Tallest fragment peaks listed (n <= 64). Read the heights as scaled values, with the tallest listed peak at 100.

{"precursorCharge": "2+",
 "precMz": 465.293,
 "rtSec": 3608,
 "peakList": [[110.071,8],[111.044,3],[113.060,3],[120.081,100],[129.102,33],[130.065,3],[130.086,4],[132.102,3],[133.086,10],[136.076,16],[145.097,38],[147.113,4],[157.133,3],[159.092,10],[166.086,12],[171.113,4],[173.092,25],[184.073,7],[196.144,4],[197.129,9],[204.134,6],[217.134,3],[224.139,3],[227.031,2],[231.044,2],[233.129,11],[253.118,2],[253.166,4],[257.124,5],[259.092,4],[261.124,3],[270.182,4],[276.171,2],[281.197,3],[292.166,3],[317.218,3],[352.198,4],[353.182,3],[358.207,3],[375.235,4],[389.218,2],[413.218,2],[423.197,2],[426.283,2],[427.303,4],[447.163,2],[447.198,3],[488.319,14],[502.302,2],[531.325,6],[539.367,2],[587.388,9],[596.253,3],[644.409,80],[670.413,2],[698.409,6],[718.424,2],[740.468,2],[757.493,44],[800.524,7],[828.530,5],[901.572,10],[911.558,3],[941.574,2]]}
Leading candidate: TALGVIRSL
Posterior probability: 99%
Molecular formula: C41H76N12O12
Monoisotopic mass: 928.5706 Da
Intensity explained: 39%
Bonds covered: 7 of 8
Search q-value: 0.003
From protein: Methylthioribose-1-phosphate isomerase (MRI1, Q9BV20)
Position in protein: 180-188
Protein's organism: Homo sapiens
Explained peaks:
132.102: y1
375.235: y3
488.319: y4
587.388: y5
644.409: y6
757.493: y7
828.530: y8
173.092: b2
358.207: y3-17
740.468: y7-17
145.097: a2
270.182: int(LGV)
426.283: int(GVIR)

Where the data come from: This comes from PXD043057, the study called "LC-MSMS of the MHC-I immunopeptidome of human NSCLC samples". The sample was prepared from Homo sapiens. No protease digestion was performed before the peptides were measured. Measurements were performed with orbitrap as the instrument.